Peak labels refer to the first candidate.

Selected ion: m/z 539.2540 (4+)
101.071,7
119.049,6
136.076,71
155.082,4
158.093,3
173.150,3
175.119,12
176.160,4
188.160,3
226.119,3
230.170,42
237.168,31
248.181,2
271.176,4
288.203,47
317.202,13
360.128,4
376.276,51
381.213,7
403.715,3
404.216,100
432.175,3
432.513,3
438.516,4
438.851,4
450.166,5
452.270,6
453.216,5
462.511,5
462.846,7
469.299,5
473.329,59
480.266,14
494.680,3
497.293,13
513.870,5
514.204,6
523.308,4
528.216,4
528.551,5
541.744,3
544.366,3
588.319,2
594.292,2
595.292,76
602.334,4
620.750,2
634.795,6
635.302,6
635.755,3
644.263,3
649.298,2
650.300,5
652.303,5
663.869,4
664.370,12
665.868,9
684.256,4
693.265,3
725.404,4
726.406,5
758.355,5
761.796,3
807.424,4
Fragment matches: no assignments
Best candidate: none found
Precursor neutral mass: 2152.987 Da

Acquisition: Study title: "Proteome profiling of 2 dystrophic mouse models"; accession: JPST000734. The sample was prepared from Mus musculus. Recorded for this sample: strain: C57BL/6 background; material: tibialis anterior muscle; health: mixed: healthy and Duchenne muscular dystrophy models; time: 16 weeks of age; multiplexed genotypes: wild type, mdx, mdx52 (3 mice each); fraction: IEF fraction 22. Proteolysis: trypsin. Note that the data were acquired on Q Exactive with HCD fragmentation.